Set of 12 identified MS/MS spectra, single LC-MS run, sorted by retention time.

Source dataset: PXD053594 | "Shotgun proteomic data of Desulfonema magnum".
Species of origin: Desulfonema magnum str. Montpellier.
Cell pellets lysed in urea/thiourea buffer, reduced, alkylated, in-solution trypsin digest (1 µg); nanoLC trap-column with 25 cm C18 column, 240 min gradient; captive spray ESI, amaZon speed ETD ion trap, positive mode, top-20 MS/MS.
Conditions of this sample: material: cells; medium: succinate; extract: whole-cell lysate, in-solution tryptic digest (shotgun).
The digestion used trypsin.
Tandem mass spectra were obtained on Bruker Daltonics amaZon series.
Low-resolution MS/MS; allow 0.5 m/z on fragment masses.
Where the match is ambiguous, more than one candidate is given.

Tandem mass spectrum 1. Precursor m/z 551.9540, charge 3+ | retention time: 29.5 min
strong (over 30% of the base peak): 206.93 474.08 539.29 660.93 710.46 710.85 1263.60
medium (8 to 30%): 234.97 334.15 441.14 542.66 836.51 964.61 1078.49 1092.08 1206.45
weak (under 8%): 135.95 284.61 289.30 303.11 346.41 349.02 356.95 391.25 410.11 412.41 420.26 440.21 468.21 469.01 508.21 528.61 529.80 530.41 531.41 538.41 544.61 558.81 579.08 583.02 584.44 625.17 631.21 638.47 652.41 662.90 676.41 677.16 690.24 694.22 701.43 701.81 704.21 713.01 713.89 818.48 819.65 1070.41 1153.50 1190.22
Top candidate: AYVGGELKPNGGAHAGR
Conf.: 99%
Close rivals: none
Monoisotopic mass: 1652.8383 Da; Organism: Desulfonema magnum
Ion assignments: Y immonium at 135.95 | a2 at 206.93 | b2 at 234.97 | y6^2+ at 284.61 | y3 at 303.11 | b3 at 334.15 | b4 at 391.25 | y4 at 440.21 | y14^3+ at 441.14 | y15^3+ at 474.08 | y11^2+ at 539.29 | y7 at 625.17 | y14^2+ at 660.93 | b14^2+ at 676.41 | b7 at 690.24 | y15^2+ at 710.46 | b8 at 818.48 | y9 at 836.51 | y10 at 964.61 | y12 at 1206.45 | y13 at 1263.60

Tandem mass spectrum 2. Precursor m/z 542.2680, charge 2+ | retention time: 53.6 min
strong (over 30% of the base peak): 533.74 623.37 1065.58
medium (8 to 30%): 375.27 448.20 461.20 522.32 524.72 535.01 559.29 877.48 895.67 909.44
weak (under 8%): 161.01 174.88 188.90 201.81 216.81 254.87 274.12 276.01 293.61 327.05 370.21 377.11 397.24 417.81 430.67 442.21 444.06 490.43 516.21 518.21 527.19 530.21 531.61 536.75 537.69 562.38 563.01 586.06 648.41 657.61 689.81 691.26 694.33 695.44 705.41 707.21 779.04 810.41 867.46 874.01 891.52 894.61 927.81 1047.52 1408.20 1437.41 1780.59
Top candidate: GMSNATFTVR
Conf.: 99%
Close rivals: none
Monoisotopic mass: 1082.5179 Da; Organism: Desulfonema magnum
Ion assignments: a2 at 161.01 | y2 at 274.12 | b3 at 276.01 | y3 at 375.27 | y8^2+ at 448.20 | b5 at 461.20 | y4 at 522.32 | parent-H2O^2+ at 533.74 | b6 at 562.38 | y5 at 623.37 | b7-H2O at 691.26 | y6 at 694.33 | b8 at 810.41 | y8-H2O at 877.48 | b9-H2O at 891.52 | y8 at 895.67 | b9 at 909.44

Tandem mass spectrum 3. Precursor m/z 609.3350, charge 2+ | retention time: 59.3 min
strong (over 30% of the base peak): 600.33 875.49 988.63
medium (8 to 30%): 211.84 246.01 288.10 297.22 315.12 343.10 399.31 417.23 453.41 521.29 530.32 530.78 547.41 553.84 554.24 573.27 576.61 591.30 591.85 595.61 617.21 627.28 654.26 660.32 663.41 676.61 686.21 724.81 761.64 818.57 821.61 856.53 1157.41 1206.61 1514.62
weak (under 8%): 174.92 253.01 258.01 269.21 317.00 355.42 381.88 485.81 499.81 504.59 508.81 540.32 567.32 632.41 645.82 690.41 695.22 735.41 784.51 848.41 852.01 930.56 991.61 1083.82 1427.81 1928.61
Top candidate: ASAIGGTSGVELR
Conf.: 99%
Close rivals: none
Monoisotopic mass: 1216.6412 Da; Organism: Desulfonema magnum
Ion assignments: y1 at 174.92 | y2 at 288.10 | a4 at 315.12 | b4 at 343.10 | y3-H2O at 399.31 | y3 at 417.23 | y10-H2O^2+ at 485.81 | y11-H2O^2+ at 521.29 | y11^2+ at 530.78 | b7-H2O at 540.32 | y5 at 573.27 | parent-H2O^2+ at 600.33 | a8 at 617.21 | b8-H2O at 627.28 | y6 at 660.32 | y7 at 761.64 | y8 at 818.57 | y9 at 875.49 | b11 at 930.56 | y10 at 988.63

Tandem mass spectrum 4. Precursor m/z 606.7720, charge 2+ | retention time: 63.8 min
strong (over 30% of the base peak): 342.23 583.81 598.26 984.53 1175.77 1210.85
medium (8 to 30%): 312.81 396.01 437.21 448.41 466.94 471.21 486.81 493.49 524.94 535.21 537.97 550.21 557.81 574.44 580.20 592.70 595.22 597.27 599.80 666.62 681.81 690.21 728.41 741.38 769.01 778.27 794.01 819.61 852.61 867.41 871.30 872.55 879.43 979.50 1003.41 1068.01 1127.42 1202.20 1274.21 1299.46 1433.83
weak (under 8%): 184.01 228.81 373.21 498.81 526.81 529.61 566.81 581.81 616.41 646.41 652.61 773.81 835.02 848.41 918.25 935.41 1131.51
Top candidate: NNIEFM[Oxidation]VDSK
Conf.: 99%
Close rivals: none
Monoisotopic mass: 1211.5492 Da; Organism: Desulfonema magnum
Ion assignments: b3 at 342.23 | y4 at 448.41 | b4 at 471.21 | y5 at 595.22 | parent-H2O^2+ at 598.26 | y7 at 871.30 | b8 at 979.50 | y8 at 984.53

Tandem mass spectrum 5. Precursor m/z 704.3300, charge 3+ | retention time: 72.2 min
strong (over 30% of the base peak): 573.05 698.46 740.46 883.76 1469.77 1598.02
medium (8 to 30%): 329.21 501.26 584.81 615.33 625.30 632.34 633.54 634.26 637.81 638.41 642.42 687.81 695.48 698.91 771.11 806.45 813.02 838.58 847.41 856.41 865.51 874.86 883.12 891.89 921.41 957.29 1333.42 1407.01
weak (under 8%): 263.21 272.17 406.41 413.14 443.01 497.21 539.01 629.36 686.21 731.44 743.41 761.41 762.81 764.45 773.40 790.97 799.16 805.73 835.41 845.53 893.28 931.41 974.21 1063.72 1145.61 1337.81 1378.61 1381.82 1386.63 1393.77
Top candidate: LTNNAGAPVADNQNVMTAGPR
Conf.: 99%
Close rivals: none
Monoisotopic mass: 2110.0225 Da; Organism: Desulfonema magnum
Ion assignments: y2 at 272.17 | y3 or b3 at 329.21 | b5-NH3 at 497.21 | y5 at 501.26 | y6-NH3 at 615.33 | y6 at 632.34 | b13^2+ at 634.26 | b7 at 642.42 | parent-H2O^3+ at 698.46 | y7 at 731.44 | b15^2+ at 740.46 | y15^2+ at 771.11 | b9 at 838.58 | y8 at 845.53 | b17-H2O^2+ at 847.41 | b17^2+ at 856.41 | b18-H2O^2+ or y18-H2O^2+ at 883.12 | y18^2+ or b18^2+ at 891.89 | y14 at 1469.77 | y16 at 1598.02

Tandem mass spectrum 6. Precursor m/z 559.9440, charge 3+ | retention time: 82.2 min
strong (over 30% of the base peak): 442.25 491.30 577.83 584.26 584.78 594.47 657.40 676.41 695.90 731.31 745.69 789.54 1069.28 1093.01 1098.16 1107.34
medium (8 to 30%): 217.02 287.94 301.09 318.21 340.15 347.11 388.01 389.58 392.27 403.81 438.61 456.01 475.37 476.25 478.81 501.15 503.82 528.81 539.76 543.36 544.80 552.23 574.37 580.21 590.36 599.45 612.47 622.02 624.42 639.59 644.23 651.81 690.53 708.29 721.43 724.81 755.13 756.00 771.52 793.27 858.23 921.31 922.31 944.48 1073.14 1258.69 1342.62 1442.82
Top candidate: TDAMDKPLESVVMNK
Conf.: 99%
Close rivals: none
Monoisotopic mass: 1676.8113 Da; Organism: Desulfonema magnum
Ion assignments: b2 at 217.02 | b3 at 287.94 | y3 at 392.27 | y7^2+ at 403.81 | y4 at 491.30 | b9^2+ at 501.15 | b10^2+ at 544.80 | y5 at 590.36 | b11^2+ at 594.47 | b6-H2O or b12^2+ at 644.23 | y12^2+ at 695.90 | y13^2+ at 731.31

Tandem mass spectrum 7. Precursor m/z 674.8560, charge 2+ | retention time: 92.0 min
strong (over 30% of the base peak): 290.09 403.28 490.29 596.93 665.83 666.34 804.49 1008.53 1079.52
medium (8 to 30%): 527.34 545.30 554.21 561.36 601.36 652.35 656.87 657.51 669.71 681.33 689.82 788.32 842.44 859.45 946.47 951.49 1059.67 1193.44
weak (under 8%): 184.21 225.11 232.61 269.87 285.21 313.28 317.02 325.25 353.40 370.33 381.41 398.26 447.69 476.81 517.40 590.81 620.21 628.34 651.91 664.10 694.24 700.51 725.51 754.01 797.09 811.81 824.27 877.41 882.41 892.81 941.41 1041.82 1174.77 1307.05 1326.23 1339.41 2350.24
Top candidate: GVIAGFENASLDR
Conf.: 99%
Close rivals: none
Monoisotopic mass: 1347.6783 Da; Organism: Desulfonema magnum
Ion assignments: y2 at 290.09 | a4 at 313.28 | a5 at 370.33 | b5 at 398.26 | y3 at 403.28 | y4 at 490.29 | a6 at 517.40 | b6-H2O at 527.34 | b6 at 545.30 | y5 at 561.36 | y11^2+ at 596.93 | y6-H2O at 657.51 | parent-H2O^2+ at 665.83 | b8 at 788.32 | y7 at 804.49 | b9-NH3 at 842.44 | b9 at 859.45 | b10 at 946.47 | y8 at 951.49 | y9 at 1008.53 | b11 at 1059.67 | y10 at 1079.52

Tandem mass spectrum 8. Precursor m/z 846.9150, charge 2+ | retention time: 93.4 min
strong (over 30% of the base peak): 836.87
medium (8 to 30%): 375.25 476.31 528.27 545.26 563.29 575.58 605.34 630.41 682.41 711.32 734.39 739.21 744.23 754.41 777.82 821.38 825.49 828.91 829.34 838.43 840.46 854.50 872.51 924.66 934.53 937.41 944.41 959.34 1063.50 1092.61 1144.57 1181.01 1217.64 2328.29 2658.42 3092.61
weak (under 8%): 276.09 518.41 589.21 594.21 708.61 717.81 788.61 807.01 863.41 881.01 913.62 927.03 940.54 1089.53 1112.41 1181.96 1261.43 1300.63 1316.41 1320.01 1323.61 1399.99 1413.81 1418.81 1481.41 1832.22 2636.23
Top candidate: ASLVSATELSEETVEK
Conf.: 99%
Close rivals: none
Monoisotopic mass: 1691.8465 Da; Organism: Desulfonema magnum
Ion assignments: y2 at 276.09 | y3 at 375.25 | y4 at 476.31 | y5 at 605.34 | b7 at 630.41 | y13^2+ at 711.32 | y6 at 734.39 | y7 at 821.38 | b9-H2O at 854.50 | b9 at 872.51 | y8 at 934.53 | b10 at 959.34 | y9 at 1063.50 | b12 at 1217.64 | b13-H2O at 1300.63

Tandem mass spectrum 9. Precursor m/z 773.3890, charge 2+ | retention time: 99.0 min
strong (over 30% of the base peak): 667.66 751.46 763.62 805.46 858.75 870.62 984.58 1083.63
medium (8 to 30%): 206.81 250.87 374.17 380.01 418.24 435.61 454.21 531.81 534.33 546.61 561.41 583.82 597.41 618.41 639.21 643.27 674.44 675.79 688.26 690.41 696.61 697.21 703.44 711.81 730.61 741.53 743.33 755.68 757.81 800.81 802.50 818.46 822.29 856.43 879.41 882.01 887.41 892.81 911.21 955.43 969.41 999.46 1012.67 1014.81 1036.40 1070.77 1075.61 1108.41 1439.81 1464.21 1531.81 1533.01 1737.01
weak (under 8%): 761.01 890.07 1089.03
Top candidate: VLHLAGVDWTYGSK
Conf.: 99%
Close rivals: none
Monoisotopic mass: 1544.7987 Da; Organism: Desulfonema magnum
Ion assignments: y4 at 454.21 | b5 at 534.33 | y12^2+ at 667.66 | b7 at 690.41 | b8 at 805.46 | y7 at 856.43 | y8 at 955.43 | y10 at 1083.63

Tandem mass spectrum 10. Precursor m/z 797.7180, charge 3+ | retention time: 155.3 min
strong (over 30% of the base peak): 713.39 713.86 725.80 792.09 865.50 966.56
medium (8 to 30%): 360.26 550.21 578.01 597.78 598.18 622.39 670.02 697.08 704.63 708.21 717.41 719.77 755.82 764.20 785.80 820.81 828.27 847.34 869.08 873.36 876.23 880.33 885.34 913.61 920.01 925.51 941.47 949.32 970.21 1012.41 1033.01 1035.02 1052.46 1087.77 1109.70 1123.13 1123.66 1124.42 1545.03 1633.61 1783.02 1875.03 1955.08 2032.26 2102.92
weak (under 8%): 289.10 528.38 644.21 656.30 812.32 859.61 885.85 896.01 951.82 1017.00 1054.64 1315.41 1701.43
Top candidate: NPDDTITAIITGNVTNEDFAAAK
Conf.: 90%
Close rivals: none
Monoisotopic mass: 2390.1601 Da; Organism: Desulfonema magnum
Ion assignments: y3 at 289.10 | y4 at 360.26 | b12-H2O^2+ at 597.78 | y6 at 622.39 | b6 at 656.30 | b14-H2O^2+ at 704.63 | b14^2+ at 713.39 | y14^2+ at 725.80 | b15^2+ at 764.20 | parent-H2O^3+ at 792.09 | b16^2+ at 820.81 | b8 at 828.27 | y8-H2O at 847.34 | y17-H2O^2+ at 859.61 | y8 at 865.50 | b17^2+ at 885.34 | b9 at 941.47 | y9-NH3 at 949.32 | y9 at 966.56 | y20^2+ at 1033.01 | b20^2+ at 1052.46 | b10 at 1054.64 | b21^2+ at 1087.77 | b22^2+ at 1123.13 | b20 at 2102.92

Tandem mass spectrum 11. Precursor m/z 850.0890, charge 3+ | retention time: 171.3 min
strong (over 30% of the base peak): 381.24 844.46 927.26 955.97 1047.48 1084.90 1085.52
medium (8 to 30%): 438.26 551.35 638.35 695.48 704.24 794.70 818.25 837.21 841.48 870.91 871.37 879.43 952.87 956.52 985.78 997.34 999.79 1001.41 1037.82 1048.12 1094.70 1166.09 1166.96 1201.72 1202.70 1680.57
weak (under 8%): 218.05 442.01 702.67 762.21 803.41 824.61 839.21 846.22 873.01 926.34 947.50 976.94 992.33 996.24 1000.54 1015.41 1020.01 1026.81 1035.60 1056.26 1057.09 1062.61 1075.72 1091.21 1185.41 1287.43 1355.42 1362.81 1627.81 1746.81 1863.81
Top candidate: VPATIDDPATLGEMEEALGSIGYAK
Conf.: 90%
Close rivals: none
Monoisotopic mass: 2547.2414 Da; Organism: Desulfonema magnum
Ion assignments: y2 at 218.05 | y3 at 381.24 | y4 at 438.26 | y5 at 551.35 | y6 at 638.35 | y7 at 695.48 | parent-H2O^3+ at 844.46 | b17^2+ at 871.37 | y9 at 879.43 | b18^2+ at 927.26 | b19^2+ at 955.97 | b20^2+ at 999.79 | b21-H2O^2+ or b21-NH3^2+ at 1047.48 | b21^2+ at 1056.26 | b22-H2O^2+ at 1075.72 | b22^2+ at 1084.90 | b11 at 1094.70 | b23^2+ at 1166.09 | b24^2+ at 1201.72

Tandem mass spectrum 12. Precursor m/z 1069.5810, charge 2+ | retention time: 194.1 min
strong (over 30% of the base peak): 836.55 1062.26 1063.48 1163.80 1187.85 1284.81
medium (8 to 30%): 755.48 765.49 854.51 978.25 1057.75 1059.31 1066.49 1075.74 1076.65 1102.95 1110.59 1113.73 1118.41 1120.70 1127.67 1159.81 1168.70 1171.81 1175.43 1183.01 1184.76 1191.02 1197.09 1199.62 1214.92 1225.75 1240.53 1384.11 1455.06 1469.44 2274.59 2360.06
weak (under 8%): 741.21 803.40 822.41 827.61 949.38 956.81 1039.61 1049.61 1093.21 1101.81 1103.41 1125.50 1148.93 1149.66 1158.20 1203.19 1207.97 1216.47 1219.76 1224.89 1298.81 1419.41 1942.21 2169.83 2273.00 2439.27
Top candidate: EGIASILAVPIVTAGNVVGAMR
Conf.: 90%
Close rivals: none
Monoisotopic mass: 2137.1929 Da; Organism: Desulfonema magnum
Ion assignments: b8 at 755.48 | y8 at 803.40 | b9-H2O at 836.55 | b9 at 854.51 | y11-NH3 at 1057.75 | b12 at 1163.80 | y12 at 1187.85 | y13 at 1284.81 | y14 at 1384.11 | y15 at 1455.06